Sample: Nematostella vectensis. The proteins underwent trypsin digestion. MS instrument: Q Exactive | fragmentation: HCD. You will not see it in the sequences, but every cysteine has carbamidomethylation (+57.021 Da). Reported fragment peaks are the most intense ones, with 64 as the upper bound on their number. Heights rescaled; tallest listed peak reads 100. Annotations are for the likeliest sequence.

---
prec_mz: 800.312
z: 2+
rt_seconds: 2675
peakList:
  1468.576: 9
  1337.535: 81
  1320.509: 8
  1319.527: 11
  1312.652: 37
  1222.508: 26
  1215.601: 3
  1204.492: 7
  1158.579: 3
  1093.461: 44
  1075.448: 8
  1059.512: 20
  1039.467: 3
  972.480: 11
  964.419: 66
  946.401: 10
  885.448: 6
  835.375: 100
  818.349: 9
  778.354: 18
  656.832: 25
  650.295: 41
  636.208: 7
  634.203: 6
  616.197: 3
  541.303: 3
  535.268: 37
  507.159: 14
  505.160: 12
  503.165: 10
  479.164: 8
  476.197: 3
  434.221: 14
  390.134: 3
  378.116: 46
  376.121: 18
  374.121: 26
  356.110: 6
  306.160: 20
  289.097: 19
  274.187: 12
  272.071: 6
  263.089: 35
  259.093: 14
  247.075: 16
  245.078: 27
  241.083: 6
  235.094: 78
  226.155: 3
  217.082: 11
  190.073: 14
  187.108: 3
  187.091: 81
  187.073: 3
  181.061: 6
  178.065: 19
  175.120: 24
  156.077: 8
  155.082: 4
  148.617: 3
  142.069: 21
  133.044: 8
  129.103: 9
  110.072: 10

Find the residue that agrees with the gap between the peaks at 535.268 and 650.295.
With a residue mass of 115.027, aspartate (D) matches the gap of 115.027.

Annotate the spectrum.
  175.120 y1
  187.073 int EG
  217.082 int DT
  235.094 a2
  241.083 int EE-H2O
  245.078 b2-H2O
  247.075 int MD
  259.093 int EE
  263.089 b2
  306.160 y2
  356.110 int DEE-H2O
  374.121 int DEE
  376.121 int MDE
  378.116 b3
  434.221 y3
  479.164 a4
  503.165 int DEEE
  505.160 int MDEE
  507.159 b4
  535.268 y4
  636.208 b5
  650.295 y5
  778.354 y6
  818.349 y7-NH3
  835.375 y7
  946.401 y8-H2O
  964.419 y8
  1075.448 y9-H2O
  1093.461 y9
  1204.492 y10-H2O
  1222.508 y10
  1319.527 y11-H2O
  1320.509 y11-NH3
  1337.535 y11
  1468.576 y12

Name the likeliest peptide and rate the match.
MMDEEEGQDTQMR (confidence 99%)

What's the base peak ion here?
The peak at m/z 835.375 comes from y7, that is, the last 7 residues (GQDTQMR), charge 1+.

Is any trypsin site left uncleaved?
No site was missed.